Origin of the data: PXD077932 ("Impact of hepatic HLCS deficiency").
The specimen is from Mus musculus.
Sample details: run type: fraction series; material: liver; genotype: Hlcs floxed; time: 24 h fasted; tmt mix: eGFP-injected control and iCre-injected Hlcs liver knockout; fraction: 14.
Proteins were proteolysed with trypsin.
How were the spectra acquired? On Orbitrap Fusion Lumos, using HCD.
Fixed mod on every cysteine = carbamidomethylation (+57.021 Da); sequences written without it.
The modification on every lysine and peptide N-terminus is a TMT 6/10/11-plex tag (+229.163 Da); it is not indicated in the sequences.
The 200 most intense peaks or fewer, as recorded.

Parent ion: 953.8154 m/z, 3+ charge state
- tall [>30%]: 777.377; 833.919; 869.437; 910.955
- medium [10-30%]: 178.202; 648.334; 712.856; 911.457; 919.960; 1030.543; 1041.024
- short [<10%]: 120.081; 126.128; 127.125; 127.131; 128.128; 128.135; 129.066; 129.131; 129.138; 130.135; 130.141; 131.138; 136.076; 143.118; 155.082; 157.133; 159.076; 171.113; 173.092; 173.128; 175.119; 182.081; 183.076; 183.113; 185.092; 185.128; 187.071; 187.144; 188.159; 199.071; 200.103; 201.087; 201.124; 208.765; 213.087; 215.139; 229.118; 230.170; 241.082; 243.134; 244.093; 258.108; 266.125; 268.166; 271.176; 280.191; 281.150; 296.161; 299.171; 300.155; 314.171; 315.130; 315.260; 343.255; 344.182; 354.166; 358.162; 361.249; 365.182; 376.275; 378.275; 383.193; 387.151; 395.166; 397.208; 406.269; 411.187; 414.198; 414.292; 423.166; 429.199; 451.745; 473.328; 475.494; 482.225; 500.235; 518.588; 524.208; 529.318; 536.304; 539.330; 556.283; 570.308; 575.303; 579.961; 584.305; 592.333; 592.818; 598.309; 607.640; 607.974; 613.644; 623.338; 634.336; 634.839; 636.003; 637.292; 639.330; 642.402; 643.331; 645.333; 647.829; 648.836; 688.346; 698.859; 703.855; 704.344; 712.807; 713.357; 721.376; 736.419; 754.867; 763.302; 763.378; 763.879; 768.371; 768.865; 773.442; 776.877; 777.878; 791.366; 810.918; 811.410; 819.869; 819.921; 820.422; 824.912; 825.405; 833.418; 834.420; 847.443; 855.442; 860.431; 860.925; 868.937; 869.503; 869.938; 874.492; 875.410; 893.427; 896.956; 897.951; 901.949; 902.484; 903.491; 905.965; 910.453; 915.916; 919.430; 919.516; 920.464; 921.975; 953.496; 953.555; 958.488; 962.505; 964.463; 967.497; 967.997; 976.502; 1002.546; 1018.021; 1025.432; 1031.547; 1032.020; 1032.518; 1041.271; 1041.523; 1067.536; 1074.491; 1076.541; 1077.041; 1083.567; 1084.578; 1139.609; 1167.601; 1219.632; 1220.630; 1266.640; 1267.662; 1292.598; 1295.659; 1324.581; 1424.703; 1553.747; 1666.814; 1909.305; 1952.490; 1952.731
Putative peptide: LADLMEQHQEELATIEALDAGAVY [99%]
Matched intensity: 79% | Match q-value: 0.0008 | Protein: Cytosolic 10-formyltetrahydrofolate dehydrogenase (Aldh1l1, Q8R0Y6) | Residues: 492-515 | Observed mass: 2858.424 Da | Cleavage: one end was not made by the enzyme | Order taken from the database: L18-A22
Fragment assignments: y1 at 182.081; y2 at 281.150; b1 at 343.255; b2 at 414.292; b3 at 529.318; b4 at 642.402; b5 at 773.442; b6 at 902.484; b7 at 1030.543; b8 at 1167.601; b8++ at 584.305; b9 at 1295.659; b9++ at 648.334; b10 at 1424.703; b10++ at 712.856; b11 at 1553.747; b11++ at 777.377; b12++ at 833.919; b13++ at 869.437; b14++ at 919.960; b15++ at 976.502; b16++ at 1041.024; b17++ at 1076.541; b8-H2O++ at 575.303; b9-H2O++ at 639.330; b10-H2O++ at 703.855; b10-NH3++ at 704.344; b11-H2O++ at 768.371; b11-NH3++ at 768.865; b12-H2O++ at 824.912; b13-H2O++ at 860.431; b14-H2O++ at 910.955; b15-H2O++ at 967.497; b16-H2O++ at 1032.020; b17-H2O++ at 1067.536; a1 at 315.260; a6 at 874.492; a7 at 1002.546; a8 at 1139.609; a9 at 1267.662; internal AG at 129.066; internal AV-CO at 143.118; internal AT-H2O at 155.082; internal LA-CO at 157.133; internal AD-CO at 159.076; internal AV at 171.113; internal AT at 173.092; internal EA-H2O at 183.076; internal LA at 185.128; internal AD at 187.071; internal TI-CO at 187.144; internal AGA at 200.103; internal EA at 201.087; internal DL-CO at 201.124; internal TI at 215.139; internal DL at 229.118; internal EL at 243.134; internal DAG at 244.093; internal EQ at 258.108; internal QH at 266.125; internal ELA-H2O at 296.161; internal AGAV at 299.171; internal ADL at 300.155; internal ELA at 314.171; internal DAGA at 315.130; internal TIE at 344.182; internal QEE at 387.151; internal EQH at 395.166; internal EALD at 429.199; internal QEEL at 500.235; internal HQEE at 524.208; imm(Y) at 136.076; tag ion at 230.170; tag reporter at 126.128; tag reporter at 127.125; tag reporter at 127.131; tag reporter at 128.128; tag reporter at 128.135; tag reporter at 129.131; tag reporter at 129.138; tag reporter at 130.135; tag reporter at 130.141; tag reporter at 131.138; b9++ 13C at 648.836; b10++ 13C at 713.357; b11++ 13C at 777.878; b12++ 13C at 834.420; b13-H2O++ 13C at 860.925; b13++ 13C at 869.938; b6 13C at 903.491; b14-H2O++ 13C at 911.457; b14++ 13C at 920.464; b15-H2O++ 13C at 967.997; b7 13C at 1031.547; b16-H2O++ 13C at 1032.518; b16++ 13C at 1041.523; b17++ 13C at 1077.041